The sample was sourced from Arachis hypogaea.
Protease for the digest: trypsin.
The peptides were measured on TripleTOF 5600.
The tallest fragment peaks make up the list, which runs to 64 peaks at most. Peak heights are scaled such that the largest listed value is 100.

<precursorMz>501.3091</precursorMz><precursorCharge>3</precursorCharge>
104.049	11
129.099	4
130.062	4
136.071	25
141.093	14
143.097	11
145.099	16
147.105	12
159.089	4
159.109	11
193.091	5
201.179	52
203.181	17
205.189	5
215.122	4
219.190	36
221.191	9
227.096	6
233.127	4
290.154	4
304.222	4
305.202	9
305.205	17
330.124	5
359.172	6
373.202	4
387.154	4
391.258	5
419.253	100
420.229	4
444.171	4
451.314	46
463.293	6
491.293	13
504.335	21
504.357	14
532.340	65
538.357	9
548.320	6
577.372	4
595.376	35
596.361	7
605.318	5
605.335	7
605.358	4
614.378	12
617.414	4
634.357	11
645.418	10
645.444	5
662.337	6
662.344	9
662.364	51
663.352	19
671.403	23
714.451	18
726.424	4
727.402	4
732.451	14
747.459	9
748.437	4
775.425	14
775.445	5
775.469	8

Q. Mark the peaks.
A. {"391.26": "a1", "419.25": "b1", "451.31": "y1", "504.34": "a2", "532.34": "b2", "614.38": "y2", "645.42": "b3", "671.40": "y3", "732.45": "b4"}

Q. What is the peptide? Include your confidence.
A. (+304.21)-NLLSVGYK(+304.21)
Reliability: confident

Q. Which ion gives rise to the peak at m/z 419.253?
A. Ion b1 is the peak at m/z 419.253: the first residue (N), charge 1+.

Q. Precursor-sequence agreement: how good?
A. The theoretical m/z is 501.3115, which gives an error of -4.7 ppm.